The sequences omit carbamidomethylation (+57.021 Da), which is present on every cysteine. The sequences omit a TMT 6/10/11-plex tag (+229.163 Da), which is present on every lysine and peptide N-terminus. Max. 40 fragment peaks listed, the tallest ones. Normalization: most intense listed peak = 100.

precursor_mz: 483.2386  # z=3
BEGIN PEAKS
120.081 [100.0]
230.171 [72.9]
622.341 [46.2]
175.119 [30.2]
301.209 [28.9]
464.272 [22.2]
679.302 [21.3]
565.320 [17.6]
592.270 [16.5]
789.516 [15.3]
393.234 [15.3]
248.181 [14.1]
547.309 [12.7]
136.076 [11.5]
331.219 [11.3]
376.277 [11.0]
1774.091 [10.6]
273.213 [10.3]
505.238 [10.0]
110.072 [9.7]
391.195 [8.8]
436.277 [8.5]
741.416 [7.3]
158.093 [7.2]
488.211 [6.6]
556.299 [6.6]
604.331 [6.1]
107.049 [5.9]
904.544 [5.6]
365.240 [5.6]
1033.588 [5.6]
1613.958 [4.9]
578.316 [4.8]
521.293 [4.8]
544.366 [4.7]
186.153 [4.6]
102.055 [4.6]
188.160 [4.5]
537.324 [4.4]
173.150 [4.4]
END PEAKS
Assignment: AYTGFSSNSER
How sure: 0.99
Could also be: n/a
Mods: only the fixed ones | Chemical formula: C59[13C]4H95N16[15N]O22 | Calculated monoisotopic mass: 1446.6942 Da | Error: -0.2 ppm | Bond coverage: 9 of 10 | From protein: Protein phosphatase 1G (PPM1G, O15355) | Organism: Homo sapiens | Residues the ladder does not order: S9-E10
Fragment matches:
102.055	Imm-E
120.081	Imm-F
136.076	Imm-Y
158.093	y1-NH3
175.119	y1
230.171	cleaved tag
273.213	a1
301.209	b1
391.195	y3
436.277	a2
464.272	b2
488.211	y4-NH3
505.238	y4
537.324	a3
547.309	b3-H2O
565.320	b3
592.270	y5
604.331	b4-H2O
622.341	b4
679.302	y6

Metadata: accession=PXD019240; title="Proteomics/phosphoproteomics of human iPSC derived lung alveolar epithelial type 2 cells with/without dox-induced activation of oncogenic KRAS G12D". organism=Homo sapiens. Sample details: strain: iPSC line with NKX2-1 GFP and SFTPC tdTomato reporters; material: iPSC-derived alveolar epithelial type 2 cells; genotype: doxycycline-inducible KRAS G12D in AAVS1; extract: whole proteome; tmt mix: doxycycline vs vehicle. The proteins had been digested by trypsin. The spectra were recorded on Q Exactive HF-X. The software merged each recognised isotope cluster into one peak at charge 1.